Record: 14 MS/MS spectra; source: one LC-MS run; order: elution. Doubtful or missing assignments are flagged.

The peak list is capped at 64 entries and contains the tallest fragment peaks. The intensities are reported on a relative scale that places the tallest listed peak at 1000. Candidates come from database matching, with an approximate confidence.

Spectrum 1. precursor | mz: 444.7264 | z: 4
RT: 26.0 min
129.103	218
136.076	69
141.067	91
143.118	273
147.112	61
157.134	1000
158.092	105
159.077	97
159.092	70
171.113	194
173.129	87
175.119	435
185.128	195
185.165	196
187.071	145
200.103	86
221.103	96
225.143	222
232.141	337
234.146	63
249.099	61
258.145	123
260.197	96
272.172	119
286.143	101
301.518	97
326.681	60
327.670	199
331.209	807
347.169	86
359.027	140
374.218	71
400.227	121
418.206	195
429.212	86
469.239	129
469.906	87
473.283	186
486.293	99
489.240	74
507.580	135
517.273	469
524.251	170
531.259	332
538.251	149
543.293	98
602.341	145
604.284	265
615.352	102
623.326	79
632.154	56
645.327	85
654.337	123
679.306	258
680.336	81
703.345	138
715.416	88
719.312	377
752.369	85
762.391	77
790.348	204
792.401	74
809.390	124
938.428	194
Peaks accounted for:
175.12  y(1) +R
331.21  y(3) +GV
517.27  y(5) +AN[+0.9840]
654.34  y(6) +H
327.67  y(6)^2+
703.35  y(12)^2+
469.24  y(12)^3+
507.58  y(13)^3+ +D
531.26  y(14)^3+ +A
185.13  b(2) +AL
158.09  y(1)-NH3
429.21  y(4)-NH3
157.13  a(2)
Call: ALADSLRHEEHAN[+0.9840]GVR (90%)
Intensity explained: 38% | Bonds covered: 7 of 15 | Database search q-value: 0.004

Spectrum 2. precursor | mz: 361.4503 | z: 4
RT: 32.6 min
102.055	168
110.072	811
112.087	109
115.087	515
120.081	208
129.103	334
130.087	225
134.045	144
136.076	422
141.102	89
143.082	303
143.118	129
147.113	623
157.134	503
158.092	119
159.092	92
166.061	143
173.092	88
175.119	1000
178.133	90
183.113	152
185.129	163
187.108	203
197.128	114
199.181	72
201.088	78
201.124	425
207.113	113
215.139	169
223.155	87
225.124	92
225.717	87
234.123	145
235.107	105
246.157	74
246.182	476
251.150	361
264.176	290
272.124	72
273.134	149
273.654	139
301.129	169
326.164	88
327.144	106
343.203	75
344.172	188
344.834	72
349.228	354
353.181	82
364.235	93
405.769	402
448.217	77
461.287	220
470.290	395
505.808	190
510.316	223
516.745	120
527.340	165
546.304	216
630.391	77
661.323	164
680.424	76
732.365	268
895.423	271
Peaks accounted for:
175.12  y(1) +R
546.30  y(4) +GEK[+57.0215]
273.65  y(4)^2+
661.32  y(5) +D
732.37  y(6) +A
895.42  y(7) +Y
448.22  y(7)^2+
516.75  y(8)^2+ +H
344.83  y(8)^3+
185.13  b(2) +IA
158.09  y(1)-NH3
343.20  y(2)-NH3
157.13  a(2)
364.24  int LLH
102.06  Imm-E
110.07  Imm-H
112.09  Imm-R-NH3
136.08  Imm-Y
Call: IALLHYADGEK[+57.0215]R (65%); else IALLHYADGE[+57.0215]KR (10%)

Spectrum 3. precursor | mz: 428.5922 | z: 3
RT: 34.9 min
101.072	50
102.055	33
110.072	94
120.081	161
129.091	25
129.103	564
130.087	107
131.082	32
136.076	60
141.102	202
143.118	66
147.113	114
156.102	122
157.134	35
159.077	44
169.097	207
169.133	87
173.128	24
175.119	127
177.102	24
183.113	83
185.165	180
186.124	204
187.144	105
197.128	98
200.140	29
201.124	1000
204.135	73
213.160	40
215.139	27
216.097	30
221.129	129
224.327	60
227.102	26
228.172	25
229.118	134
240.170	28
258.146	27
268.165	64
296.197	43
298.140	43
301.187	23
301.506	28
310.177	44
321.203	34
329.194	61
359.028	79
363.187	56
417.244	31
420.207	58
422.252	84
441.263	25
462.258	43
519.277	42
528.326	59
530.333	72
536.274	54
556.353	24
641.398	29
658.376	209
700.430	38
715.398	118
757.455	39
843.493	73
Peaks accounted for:
147.11  y(1) +K
363.19  y(3) +SE
462.26  y(4) +V
658.38  y(6) +PV
843.49  y(7) +K[+57.0215]
422.25  y(7)^2+
528.33  y(9)^2+ +LV
229.12  b(2) +DI
129.10  y(1)-H2O
130.09  y(1)-NH3
258.15  y(2)-H2O
201.12  a(2)
296.20  int PVV
102.06  Imm-E
Call: DILVK[+57.0215]PVVSEK (70%)

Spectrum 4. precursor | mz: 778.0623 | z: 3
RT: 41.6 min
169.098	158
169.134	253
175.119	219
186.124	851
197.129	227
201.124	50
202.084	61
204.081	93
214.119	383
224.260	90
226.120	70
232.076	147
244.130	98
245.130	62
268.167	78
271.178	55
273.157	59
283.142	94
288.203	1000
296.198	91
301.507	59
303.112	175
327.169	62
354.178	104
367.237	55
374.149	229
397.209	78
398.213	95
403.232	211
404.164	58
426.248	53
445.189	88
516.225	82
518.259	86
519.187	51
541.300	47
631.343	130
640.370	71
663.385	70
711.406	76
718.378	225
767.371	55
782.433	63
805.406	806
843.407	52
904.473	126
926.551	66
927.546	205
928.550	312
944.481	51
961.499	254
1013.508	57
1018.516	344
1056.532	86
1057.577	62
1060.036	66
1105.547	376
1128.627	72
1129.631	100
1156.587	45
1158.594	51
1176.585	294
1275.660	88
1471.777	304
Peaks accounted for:
175.12  y(1) +R
288.20  y(2) +L
403.23  y(3) +D
518.26  y(4) +D
631.34  y(5) +L
718.38  y(6) +S
805.41  y(7) +S
904.47  y(8) +V
961.50  y(9) +G
1018.52  y(10) +G
1105.55  y(11) +S
1176.59  y(12) +A
1275.66  y(13) +V
1471.78  y(15) +PV
214.12  b(2) +NV
374.15  b(3) +C[+57.0215]
445.19  b(4) +A
516.23  b(5) +A
271.18  y(2)-NH3
944.48  y(9)-NH3
186.12  a(2)
169.13  int PV-CO
197.13  int PV
201.12  int SL
202.08  int SGG
204.08  int C[+57.0215]A-CO
232.08  int C[+57.0215]A
244.13  int DK
296.20  int PVV
303.11  int C[+57.0215]AA
367.24  int PVVA
Call: NVC[+57.0215]AATDKPVVASGGVSSLDDLR isolated at M+1 (99%)
Intensity explained: 73% | Bonds covered: 18 of 22 | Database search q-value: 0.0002

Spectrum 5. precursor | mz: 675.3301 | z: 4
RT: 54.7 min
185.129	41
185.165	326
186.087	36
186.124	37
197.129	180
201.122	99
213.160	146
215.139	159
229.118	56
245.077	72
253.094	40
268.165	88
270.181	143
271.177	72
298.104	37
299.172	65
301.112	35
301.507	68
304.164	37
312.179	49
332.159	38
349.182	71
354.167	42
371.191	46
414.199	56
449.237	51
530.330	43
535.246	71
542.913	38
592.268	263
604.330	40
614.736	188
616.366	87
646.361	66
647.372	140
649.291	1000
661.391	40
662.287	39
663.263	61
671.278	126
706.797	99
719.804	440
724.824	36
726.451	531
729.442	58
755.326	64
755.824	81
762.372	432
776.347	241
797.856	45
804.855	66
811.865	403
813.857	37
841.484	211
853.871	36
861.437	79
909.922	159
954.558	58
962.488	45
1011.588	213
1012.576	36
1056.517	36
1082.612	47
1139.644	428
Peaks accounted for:
349.18  y(3) +SSR
535.25  y(5) +GE
592.27  y(6) +G
649.29  y(7) +G
762.37  y(8) +L
861.44  y(9) +V
962.49  y(10) +T
662.29  b(12)^2+
719.80  b(13)^2+ +D
776.35  b(14)^2+ +L
811.87  b(15)^2+ +A
332.16  y(3)-NH3
909.92  b(17)-H2O^2+
185.13  int LA
185.17  int VL-CO
197.13  int LT-H2O
201.12  int TV
213.16  int VL
215.14  int LT
229.12  int DL
253.09  int HD
270.18  int VLG
301.11  int GGGE
371.19  int AADL
Call: LPHDGTREC[+57.0215]DAADLALTVLGGGESSR isolated at M+1 (90%)
Intensity explained: 56% | Bonds covered: 11 of 25 | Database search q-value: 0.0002

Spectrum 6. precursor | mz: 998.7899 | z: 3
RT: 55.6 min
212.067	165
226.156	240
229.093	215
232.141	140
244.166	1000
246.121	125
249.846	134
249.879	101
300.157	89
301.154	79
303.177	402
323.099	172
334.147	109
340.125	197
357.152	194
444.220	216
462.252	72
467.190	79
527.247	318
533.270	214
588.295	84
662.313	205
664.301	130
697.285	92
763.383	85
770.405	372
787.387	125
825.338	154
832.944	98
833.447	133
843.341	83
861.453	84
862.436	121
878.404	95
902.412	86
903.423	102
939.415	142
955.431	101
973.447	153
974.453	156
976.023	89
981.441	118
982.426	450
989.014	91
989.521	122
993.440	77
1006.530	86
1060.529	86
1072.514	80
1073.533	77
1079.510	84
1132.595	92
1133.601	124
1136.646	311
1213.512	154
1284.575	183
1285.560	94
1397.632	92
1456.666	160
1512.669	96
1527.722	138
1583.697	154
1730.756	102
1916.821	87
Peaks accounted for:
244.17  y(2) +PK
770.41  y(7)
1006.53  y(9) +VH
1456.67  y(13)
1527.72  y(14) +A
878.40  y(16)^2+ +DI
229.09  b(2) +NN
357.15  b(3) +Q
226.16  y(2)-H2O
212.07  b(2)-NH3
340.13  b(3)-NH3
300.16  int ADI
467.19  int DDVH
527.25  int PEKGD
Call: NNQQNSFWFADIAGYDDVHPEKGDPK isolated at M+2 (50%); else NNQQN[+0.9840]SFWFADIAGYDDVHPEKGDPK isolated at M+1 (35%); else NNQQ[+0.9840]NSFWFADIAGYDDVHPEKGDPK isolated at M+1 (5%)

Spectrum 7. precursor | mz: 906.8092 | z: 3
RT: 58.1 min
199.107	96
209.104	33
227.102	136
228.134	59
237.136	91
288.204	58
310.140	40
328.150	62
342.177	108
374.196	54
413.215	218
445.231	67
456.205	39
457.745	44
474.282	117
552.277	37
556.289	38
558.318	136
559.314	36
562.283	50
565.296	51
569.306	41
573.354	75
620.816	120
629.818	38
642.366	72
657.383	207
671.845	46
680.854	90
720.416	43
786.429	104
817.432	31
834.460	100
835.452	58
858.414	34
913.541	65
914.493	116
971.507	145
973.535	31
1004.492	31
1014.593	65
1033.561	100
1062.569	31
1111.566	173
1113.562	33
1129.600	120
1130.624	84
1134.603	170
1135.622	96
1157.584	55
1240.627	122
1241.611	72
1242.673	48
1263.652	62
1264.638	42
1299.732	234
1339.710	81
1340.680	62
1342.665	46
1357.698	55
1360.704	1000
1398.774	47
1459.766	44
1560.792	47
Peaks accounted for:
288.20  y(2) +LR
474.28  y(3) +W
573.35  y(4) +V
720.42  y(5) +F
834.46  y(6) +N
1033.56  y(8) +QA
1134.60  y(9) +T
1263.65  y(10) +E
1360.70  y(11) +P
680.85  y(11)^2+
1459.77  y(12) +V
1560.79  y(13) +T
237.14  b(2) +VH
374.20  b(3) +H
445.23  b(4) +A
558.32  b(5) +L
657.38  b(6) +V
786.43  b(7) +E
914.49  b(8) +Q
457.75  b(8)^2+
971.51  b(9) +G
1157.58  b(10) +W
629.82  b(11)^2+ +T
1357.70  b(12) +V
817.43  y(6)-NH3
671.85  y(11)-H2O^2+
1240.63  b(11)-H2O
1241.61  b(11)-NH3
620.82  b(11)-H2O^2+
1339.71  b(12)-H2O
1340.68  b(12)-NH3
1113.56  b(20)-H2O^2+
199.11  int PE-CO
209.10  int HA
227.10  int PE
310.14  int PET-H2O
328.15  int PET
456.21  int PETQ
Call: VHHALVEQGWTVPETQANFVWLR isolated at M+1 (99%)
Intensity explained: 68% | Bonds covered: 19 of 22 | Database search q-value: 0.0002

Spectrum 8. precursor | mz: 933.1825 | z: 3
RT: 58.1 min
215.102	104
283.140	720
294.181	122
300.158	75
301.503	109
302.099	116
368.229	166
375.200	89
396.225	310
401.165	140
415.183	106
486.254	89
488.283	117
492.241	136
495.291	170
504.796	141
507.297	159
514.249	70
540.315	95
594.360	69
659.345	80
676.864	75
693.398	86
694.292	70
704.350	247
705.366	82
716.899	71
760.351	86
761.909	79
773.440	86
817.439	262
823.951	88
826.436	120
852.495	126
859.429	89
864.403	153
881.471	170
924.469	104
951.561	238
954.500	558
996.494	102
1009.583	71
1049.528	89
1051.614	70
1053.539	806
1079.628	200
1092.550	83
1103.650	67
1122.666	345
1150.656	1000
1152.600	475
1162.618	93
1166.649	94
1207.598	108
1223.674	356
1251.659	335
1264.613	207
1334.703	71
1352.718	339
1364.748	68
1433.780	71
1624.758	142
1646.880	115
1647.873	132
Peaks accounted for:
294.18  y(2) +FK
507.30  y(4) +NV
693.40  y(6) +SV
881.47  y(8) +ST
996.49  y(9) +D
1053.54  y(10) +G
1152.60  y(11) +V
1251.66  y(12) +V
1364.75  y(13) +I
1646.88  y(16) +PGQ
823.95  y(16)^2+
852.50  b(8)
951.56  b(9) +V
504.80  b(10)^2+ +G
1079.63  b(11) +A
540.32  b(11)^2+
1150.66  b(12) +A
716.90  b(15)^2+ +PGQ
773.44  b(16)^2+ +I
1122.67  a(12)
283.14  int PGQ
396.23  int PGQI
495.29  int PGQIV
594.36  int PGQIVV
1647.87  y(16) iso1
Call: IGDRISPLVGAAPGQIVVGDSTSVNVFK isolated at M+1 (99%)
Intensity explained: 55% | Bonds covered: 14 of 27 | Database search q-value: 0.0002

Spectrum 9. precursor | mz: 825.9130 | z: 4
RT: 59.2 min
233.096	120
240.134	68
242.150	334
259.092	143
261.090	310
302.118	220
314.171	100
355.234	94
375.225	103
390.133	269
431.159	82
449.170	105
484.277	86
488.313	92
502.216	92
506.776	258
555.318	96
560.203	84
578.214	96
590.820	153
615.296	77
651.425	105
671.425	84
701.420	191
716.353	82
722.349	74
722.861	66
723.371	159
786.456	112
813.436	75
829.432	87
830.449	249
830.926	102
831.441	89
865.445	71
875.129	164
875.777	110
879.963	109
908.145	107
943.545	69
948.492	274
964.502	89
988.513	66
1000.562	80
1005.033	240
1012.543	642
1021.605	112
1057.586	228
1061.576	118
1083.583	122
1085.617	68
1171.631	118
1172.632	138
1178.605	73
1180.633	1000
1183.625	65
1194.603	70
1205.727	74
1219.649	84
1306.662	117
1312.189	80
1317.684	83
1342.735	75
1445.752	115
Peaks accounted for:
786.46  y(7)
1012.54  y(9) +PE
506.78  y(9)^2+
1083.58  y(10) +A
1180.63  y(11) +P
590.82  y(11)^2+
1317.68  y(12) +H
1445.75  y(14) +GA
879.96  y(17)^2+ +VVD
948.49  y(18)^2+ +H
1005.03  y(19)^2+ +L
1061.58  y(20)^2+ +I
1312.19  y(25)^2+
875.13  y(25)^3+
908.15  y(26)^3+ +V
449.17  b(4)
578.21  b(5) +E
302.12  b(3)-H2O
431.16  b(4)-H2O
560.20  b(5)-H2O
233.10  int TM
242.15  int QL
259.09  int EE
261.09  int ME
314.17  int VVD
355.23  int LAAV
390.13  int MEE
Call: STMEEVGESDLILHVVDGAHPAPEEQLAAVR isolated at M+1 (90%)
Intensity explained: 60% | Bonds covered: 13 of 30 | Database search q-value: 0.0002

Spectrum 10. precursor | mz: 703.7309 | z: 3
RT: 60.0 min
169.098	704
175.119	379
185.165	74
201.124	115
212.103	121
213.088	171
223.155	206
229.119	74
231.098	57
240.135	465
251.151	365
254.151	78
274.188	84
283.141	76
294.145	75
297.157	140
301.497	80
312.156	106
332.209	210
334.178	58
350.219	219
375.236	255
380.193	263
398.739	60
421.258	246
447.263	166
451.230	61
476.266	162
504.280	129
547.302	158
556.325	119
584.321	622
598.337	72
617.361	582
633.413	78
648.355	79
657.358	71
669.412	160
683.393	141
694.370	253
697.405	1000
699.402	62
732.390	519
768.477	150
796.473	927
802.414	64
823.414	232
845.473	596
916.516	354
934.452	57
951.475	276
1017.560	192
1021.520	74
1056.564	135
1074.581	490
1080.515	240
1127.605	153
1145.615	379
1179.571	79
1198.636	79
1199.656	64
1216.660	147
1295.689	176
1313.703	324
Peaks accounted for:
175.12  y(1) +R
274.19  y(2) +V
375.24  y(3) +T
617.36  y(5) +VE[+14.0157]
732.39  y(6) +D
845.47  y(7) +L
916.52  y(8) +A
1017.56  y(9) +T
1074.58  y(10) +G
1145.62  y(11) +A
1216.66  y(12) +A
1313.70  y(13) +P
657.36  y(13)^2+
251.15  b(2) +HL
350.22  b(3) +V
421.26  b(4) +A
584.32  b(5) +Y
697.41  b(6) +L
796.47  b(7) +V
398.74  b(7)^2+
447.26  b(8)^2+ +P
1056.56  y(10)-H2O
1127.61  y(11)-H2O
1198.64  y(12)-H2O
1295.69  y(13)-H2O
648.36  y(13)-H2O^2+
332.21  b(3)-H2O
223.16  a(2)
556.33  a(5)
669.41  a(6)
768.48  a(7)
169.10  int PA
201.12  int TV
229.12  int LD
240.14  int PAA
297.16  int PAAG
334.18  int VAY
Call: HLVAYLVPAAGTALDVE[+14.0157]TVR (30%); else HLVAYLVPAAGTALD[+14.0157]VETVR (25%)

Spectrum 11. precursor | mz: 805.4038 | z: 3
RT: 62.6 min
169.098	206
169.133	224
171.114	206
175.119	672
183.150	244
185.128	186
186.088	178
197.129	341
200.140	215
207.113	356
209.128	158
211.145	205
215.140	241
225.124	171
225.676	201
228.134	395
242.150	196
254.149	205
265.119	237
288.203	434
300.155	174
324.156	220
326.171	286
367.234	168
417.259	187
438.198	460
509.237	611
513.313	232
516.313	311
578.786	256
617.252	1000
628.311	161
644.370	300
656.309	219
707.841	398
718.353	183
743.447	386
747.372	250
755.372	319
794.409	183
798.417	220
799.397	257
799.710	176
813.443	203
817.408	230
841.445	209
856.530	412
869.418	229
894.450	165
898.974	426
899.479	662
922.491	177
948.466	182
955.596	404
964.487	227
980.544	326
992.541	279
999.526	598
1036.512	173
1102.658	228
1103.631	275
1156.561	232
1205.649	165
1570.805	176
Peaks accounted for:
175.12  y(1) +R
209.13  y(3)^2+ +LE
516.31  y(4) +V
813.44  y(7) +PAE
898.97  y(14)^2+
617.25  b(5)
999.53  b(8) +IRI
707.84  b(11)^2+ +NWD
755.37  y(12)-H2O^2+
869.42  b(7)-NH3
799.40  parent-NH3^3+
300.16  int AEV
899.48  y(14)^2+ iso1
Call: RSEEDIRINWDWPAEVLER isolated at M+1 (90%)
Intensity explained: 30% | Bonds covered: 7 of 18 | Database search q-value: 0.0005

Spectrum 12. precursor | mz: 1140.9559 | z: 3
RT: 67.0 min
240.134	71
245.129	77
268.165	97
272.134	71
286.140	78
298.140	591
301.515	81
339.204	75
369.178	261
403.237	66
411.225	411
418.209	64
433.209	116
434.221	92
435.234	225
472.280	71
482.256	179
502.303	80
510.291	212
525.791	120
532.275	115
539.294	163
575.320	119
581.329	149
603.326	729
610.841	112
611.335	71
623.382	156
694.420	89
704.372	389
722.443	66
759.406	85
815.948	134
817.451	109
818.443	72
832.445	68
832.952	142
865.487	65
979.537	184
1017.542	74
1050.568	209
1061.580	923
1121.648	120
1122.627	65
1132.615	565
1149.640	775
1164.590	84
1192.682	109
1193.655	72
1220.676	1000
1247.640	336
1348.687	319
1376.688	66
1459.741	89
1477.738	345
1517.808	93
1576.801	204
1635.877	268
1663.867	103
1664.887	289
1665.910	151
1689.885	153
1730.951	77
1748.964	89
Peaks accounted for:
435.23  y(3) +PYR
603.33  y(5) +PA
704.37  y(6) +T
817.45  y(7) +L
1061.58  y(9) +PF
1132.62  y(10) +A
1247.64  y(11) +D
1348.69  y(12) +T
1477.74  y(13) +E
1576.80  y(14) +V
1689.89  y(15) +L
979.54  b(9)
1050.57  b(10) +A
525.79  b(10)^2+
1149.64  b(11) +V
575.32  b(11)^2+
1220.68  b(12) +A
610.84  b(12)^2+
1517.81  b(15) +PAE
759.41  b(15)^2+
815.95  b(16)^2+ +L
865.49  b(17)^2+ +V
418.21  y(3)-NH3
245.13  y(4)-NH3^2+
1121.65  a(11)
1192.68  a(12)
240.13  int APA
268.17  int VAP
272.13  int RD
298.14  int PAE
339.20  int QPL
369.18  int APAE
411.23  int PAEL
510.29  int PAELV
Call: NAQPLRDALAVAPAELVLVETDAPFLTPAPYR isolated at M+2 (99%)
Intensity explained: 74% | Bonds covered: 17 of 31 | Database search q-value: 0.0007

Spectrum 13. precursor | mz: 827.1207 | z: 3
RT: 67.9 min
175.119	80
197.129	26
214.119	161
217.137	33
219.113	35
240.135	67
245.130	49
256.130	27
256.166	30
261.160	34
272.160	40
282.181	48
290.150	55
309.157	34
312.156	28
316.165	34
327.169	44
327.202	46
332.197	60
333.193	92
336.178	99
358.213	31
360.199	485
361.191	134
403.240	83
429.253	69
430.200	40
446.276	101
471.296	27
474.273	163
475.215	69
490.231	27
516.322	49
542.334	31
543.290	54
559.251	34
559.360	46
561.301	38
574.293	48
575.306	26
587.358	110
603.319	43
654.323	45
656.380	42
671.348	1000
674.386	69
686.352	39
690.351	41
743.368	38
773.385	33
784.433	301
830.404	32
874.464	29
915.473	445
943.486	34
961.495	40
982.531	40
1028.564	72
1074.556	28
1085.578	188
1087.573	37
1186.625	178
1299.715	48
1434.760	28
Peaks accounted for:
175.12  y(1) +R
360.20  y(4) +GGA
574.29  y(6) +VD
671.35  y(7) +P
336.18  y(7)^2+
784.43  y(8) +L
915.47  y(9) +M
1028.56  y(10) +I
1085.58  y(11) +G
543.29  y(11)^2+
1186.63  y(12) +T
1299.72  y(13) +L
214.12  b(3) +AAA
361.19  b(4) +F
474.27  b(5) +L
587.36  b(6) +L
674.39  b(7) +S
654.32  y(7)-NH3
327.17  y(7)-H2O^2+
656.38  b(7)-H2O
333.19  a(4)
446.28  a(5)
559.36  a(6)
197.13  int PV
217.14  int IM-CO
219.11  int AF
245.13  int IM
256.13  int P[+15.9949]AA
261.16  int FL
272.16  int LTG
290.15  int AAF
312.16  int PVD
332.20  int AFL
Call: AAAFLLSP[+15.9949]AASYLTGIMLPVDGGAR isolated at M+1 (90%)
Intensity explained: 78% | Bonds covered: 15 of 24

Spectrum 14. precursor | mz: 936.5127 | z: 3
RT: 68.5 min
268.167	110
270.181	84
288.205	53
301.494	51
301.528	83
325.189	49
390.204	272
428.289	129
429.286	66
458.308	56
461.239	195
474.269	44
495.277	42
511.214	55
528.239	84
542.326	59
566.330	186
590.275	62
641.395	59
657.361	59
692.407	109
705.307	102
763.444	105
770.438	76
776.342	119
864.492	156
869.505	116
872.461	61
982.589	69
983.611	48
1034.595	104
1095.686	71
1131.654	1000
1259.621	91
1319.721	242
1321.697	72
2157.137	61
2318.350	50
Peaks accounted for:
288.21  y(2) +LR
458.31  y(4) +GL
692.41  y(6) +YA
763.44  y(7) +A
864.49  y(8) +T
1034.60  y(10) +GL
1131.65  y(11) +P
566.33  y(11)^2+
528.24  b(6)
1259.62  b(13)
511.21  b(6)-NH3
268.17  int PGL
270.18  int LGV
Call: VDAGNAPLSTYLGVLGM[+15.9949]PGLTAYAGLLR isolated at M+1 (90%)
Intensity explained: 49% | Bonds covered: 9 of 27 | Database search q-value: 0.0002

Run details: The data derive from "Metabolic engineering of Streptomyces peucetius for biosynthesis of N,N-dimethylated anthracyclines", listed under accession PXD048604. The sample analysed here came from Streptomyces peucetius subsp. caesius. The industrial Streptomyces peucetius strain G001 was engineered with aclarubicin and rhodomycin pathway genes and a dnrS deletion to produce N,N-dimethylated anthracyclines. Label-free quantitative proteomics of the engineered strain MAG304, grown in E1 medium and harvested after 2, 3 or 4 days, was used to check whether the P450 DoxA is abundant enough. enzyme=trypsin. Instrument used: Q Exactive HF. Fragmentation used: HCD.